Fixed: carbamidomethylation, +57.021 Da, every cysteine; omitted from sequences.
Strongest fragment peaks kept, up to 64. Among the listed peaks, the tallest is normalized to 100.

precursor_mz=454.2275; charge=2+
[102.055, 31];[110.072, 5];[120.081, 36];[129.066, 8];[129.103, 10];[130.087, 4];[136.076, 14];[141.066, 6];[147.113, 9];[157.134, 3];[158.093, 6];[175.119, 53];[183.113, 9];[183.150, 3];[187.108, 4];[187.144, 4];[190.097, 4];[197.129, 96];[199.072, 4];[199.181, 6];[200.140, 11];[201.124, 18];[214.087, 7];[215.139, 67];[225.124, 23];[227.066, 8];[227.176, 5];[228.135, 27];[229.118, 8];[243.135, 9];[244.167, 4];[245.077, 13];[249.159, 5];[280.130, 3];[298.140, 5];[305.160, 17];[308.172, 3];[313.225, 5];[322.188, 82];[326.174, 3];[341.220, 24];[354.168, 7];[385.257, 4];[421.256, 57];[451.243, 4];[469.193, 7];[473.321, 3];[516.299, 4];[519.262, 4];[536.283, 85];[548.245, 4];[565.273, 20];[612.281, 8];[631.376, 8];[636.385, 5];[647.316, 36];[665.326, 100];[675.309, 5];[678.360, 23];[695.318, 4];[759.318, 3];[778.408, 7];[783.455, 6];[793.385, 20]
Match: ELEDVFR (prob. 99%)
Modifications: none
Calculated monoisotopic mass: 906.4447 Da
Error: -4.7 ppm
Share of listed intensity explained: 60%
Protein: cGAMP-activated phospholipase (capV, Q9KVG8)
Residues: 79-85
Observed mass: 906.440 Da
Order not fixed by the main ion series: none
Fragment ions: y5 = 665.33, y4 = 536.28, y2 = 322.19, a2 = 215.14, y3 = 421.26, y1 = 175.12, y5-H2O = 647.32, Imm-F = 120.08, a1 = 102.06, b2-H2O = 225.12, y2-NH3 = 305.16, int. ED = 245.08, b2 = 243.14, int. ED-H2O = 227.07, b3-H2O = 354.17, b4-H2O = 469.19, y6 = 778.41, y1-NH3 = 158.09, y4-NH3 = 519.26

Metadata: Biological source: Vibrio cholerae O1 biovar El Tor str. N16961. Digestion was done with trypsin. Acquisition instrument: Orbitrap Fusion Lumos.